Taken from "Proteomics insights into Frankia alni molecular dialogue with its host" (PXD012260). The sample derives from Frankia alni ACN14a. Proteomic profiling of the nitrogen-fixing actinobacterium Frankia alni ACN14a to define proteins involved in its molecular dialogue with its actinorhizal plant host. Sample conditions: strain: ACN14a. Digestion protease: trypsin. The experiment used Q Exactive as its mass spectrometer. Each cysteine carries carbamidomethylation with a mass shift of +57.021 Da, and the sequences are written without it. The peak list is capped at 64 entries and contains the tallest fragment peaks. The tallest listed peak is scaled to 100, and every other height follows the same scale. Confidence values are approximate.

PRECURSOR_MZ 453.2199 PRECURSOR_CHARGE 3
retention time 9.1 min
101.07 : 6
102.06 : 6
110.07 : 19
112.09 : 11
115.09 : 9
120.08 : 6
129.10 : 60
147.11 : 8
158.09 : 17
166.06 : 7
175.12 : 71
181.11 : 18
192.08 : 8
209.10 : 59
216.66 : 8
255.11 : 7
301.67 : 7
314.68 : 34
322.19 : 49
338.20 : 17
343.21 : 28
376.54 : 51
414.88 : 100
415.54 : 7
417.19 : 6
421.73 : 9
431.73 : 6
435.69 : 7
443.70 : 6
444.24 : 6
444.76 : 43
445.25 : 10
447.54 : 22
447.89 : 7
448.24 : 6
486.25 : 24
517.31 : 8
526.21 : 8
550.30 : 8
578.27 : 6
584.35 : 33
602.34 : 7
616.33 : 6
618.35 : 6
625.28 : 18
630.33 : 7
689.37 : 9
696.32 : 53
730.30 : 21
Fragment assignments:
175.12  y1 +R
343.21  y3 +PA
314.68  y5(2+) +RE
421.73  y7(2+) +VD
486.25  y8(2+) +E
376.54  y9(3+) +R
414.88  y10(3+) +D
730.30  b6
443.70  b7(2+) +R
158.09  y1-17
447.54  precursor-17(3+)
102.06  immonium E
112.09  immonium R-17
Proposed peptide: DDREVDREPAR - 0.99
PTMs: none
Molecular formula: C53H88N20O22
Mass error: -0.2 ppm
Cleavages seen: 8 of 10
Organism: Frankia alni